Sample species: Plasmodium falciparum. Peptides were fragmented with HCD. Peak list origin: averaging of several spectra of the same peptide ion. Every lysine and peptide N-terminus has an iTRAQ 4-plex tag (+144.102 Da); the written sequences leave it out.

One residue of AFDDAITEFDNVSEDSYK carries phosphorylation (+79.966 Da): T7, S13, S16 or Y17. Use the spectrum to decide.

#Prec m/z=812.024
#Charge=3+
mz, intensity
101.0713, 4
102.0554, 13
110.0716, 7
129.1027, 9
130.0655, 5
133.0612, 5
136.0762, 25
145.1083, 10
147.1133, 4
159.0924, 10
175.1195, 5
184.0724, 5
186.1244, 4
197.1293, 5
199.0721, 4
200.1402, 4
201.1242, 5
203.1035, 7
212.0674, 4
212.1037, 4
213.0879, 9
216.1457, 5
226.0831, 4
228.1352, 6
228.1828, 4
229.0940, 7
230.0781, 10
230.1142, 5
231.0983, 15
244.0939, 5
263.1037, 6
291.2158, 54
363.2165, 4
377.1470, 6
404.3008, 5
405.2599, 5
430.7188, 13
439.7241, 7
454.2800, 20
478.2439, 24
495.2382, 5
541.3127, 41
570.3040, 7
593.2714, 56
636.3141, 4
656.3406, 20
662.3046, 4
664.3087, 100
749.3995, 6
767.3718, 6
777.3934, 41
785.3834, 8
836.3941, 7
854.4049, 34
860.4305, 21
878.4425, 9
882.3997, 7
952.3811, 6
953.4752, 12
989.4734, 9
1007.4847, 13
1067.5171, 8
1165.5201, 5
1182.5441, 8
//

Site assignment: S13 (AFDDAITEFDNVS[+79.9663]EDSYK). Supporting ion data: y3 at 541.3127, y4 at 656.3406 and y5 at 785.3834. Fit: S13, not S16. y2 at 454.2800, y3 at 541.3127 and y4 at 656.3406 can be matched with the modification on S13, but not with it on Y17. With the modification on S13 there is a fit to b7 at 878.4425, y6 at 952.3811 and b8 at 1007.4847; with it on T7 there is not.

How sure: almost certain
Annotated peaks: 102.0554 (E immonium), 136.0762 (Y immonium), 145.1083 (tag ion), 203.1035 (int(TE-CO)), 213.0879 (int(TE-H2O)), 216.1457 (b1), 230.0781 (int(DN)), 231.0983 (int(TE)), 263.1037 (int(FD)), 291.2158 (y1), 363.2165 (b2), 377.1470 (int(FDN)), 454.2800 (y2), 478.2439 (b3), 541.3127 (y3), 593.2714 (b4), 636.3141 (a5), 656.3406 (y4), 664.3087 (b5), 749.3995 (a6), 767.3718 (y5-H2O), 777.3934 (b6), 785.3834 (y5), 854.4049 (y6-H3PO4), 860.4305 (b7-H2O), 878.4425 (b7), 952.3811 (y6), 953.4752 (y7-H3PO4), 989.4734 (b8-H2O), 1007.4847 (b8), 1067.5171 (y8-H3PO4), 1182.5441 (y9-H3PO4)